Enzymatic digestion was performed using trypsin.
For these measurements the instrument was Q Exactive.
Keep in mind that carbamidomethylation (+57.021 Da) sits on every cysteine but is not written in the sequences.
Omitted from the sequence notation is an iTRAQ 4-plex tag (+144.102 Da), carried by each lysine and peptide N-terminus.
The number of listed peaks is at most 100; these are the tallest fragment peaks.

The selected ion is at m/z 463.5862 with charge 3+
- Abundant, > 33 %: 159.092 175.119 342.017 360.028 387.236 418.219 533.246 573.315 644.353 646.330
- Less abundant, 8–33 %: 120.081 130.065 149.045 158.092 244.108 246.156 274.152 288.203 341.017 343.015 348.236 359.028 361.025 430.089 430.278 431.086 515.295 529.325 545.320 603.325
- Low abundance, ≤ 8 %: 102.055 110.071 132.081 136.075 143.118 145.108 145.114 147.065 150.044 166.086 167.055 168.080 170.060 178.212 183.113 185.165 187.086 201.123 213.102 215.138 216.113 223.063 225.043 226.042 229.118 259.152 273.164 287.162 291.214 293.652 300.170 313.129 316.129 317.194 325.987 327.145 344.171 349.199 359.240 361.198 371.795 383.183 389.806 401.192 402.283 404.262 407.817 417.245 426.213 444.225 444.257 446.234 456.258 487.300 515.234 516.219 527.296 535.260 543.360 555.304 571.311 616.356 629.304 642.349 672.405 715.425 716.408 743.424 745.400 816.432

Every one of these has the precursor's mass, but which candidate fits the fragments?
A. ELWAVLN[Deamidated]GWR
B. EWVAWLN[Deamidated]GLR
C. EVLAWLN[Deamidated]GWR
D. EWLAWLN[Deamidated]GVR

Candidate A.

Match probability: 99%
Annotated peaks: E immonium (102.06) | whole tag (145.11) | y1-NH3 (158.09) | W immonium (159.09) | y1 (175.12) | int LN[Deamidated]-CO (201.12) | int GW-CO (216.11) | int LN[Deamidated] (229.12) | int GW (244.11) | a1 (246.16) | b1 (274.15) | int LW (300.17) | y2-NH3 (344.17) | a2 (359.24) | y2 (361.20) | b2 (387.24) | y3-NH3 (401.19) | y3 (418.22) | y4-H2O (515.23) | y4-NH3 (516.22) | y4 (533.25) | a3 (545.32) | b3-H2O (555.30) | b3 (573.32) | a4 (616.36) | y5-NH3 (629.30) | b4 (644.35) | y5 (646.33) | a5 (715.43) | b5 (743.42) | y6 (745.40) | y7 (816.43)